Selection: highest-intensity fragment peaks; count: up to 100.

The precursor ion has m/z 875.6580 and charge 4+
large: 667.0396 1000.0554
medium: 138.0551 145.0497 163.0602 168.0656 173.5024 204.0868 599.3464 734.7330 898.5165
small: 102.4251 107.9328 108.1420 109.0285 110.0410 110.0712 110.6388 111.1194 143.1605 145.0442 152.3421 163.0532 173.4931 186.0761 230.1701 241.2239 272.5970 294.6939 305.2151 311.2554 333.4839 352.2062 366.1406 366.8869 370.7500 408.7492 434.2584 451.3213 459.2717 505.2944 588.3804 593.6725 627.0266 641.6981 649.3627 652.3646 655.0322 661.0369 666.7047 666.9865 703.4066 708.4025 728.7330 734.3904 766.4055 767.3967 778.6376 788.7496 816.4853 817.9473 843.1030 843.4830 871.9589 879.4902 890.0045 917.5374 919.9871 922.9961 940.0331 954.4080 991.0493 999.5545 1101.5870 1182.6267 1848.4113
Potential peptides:
1. [TMTpro]-EAFN[Glycan:HexNAc2Hex8]ITLDHK[TMTpro] as its M+1 isotope - 0.90
Molecular formula: C133[13C]14H238N18[15N]4O73
Share of listed intensity explained: 65%
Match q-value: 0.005
From protein: Procollagen-lysine,2-oxoglutarate 5-dioxygenase 2 (Plod2, Q9R0B9)
Residues: 206-215
Species: Mus musculus
Measured neutral mass: 3498.603 Da (M+1 peak)
Residues whose order the peaks leave open: none
Assignments:
667.0396: Y1+++
1000.0554: Y1++
204.0868: HexNAc oxonium
138.0551: HexNAc fragment oxonium
599.3464: Y0+++
734.7330: Y2+++
168.0656: HexNAc-2H2O oxonium
898.5165: Y0++
588.3804: y_2
451.3213: y_1
186.0761: HexNAc-H2O oxonium
703.4066: y_3
788.7496: Y3+++
366.1406: HexHexNAc oxonium
766.4055: b_4
294.6939: y_2++
816.4853: y_4
1101.5870: Y2++
917.5374: y_5
434.2584: b_1
352.2062: y_3++
652.3646: b_3
505.2944: b_2
1182.6267: Y3++
110.0712: Imm-H
459.2717: y_5++
305.2151: intact tag
408.7492: y_4++
879.4902: b_5

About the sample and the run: Sampled organism(s): Mus musculus. Enzyme: trypsin. Precursors were fragmented using HCD; instrument: Orbitrap Fusion.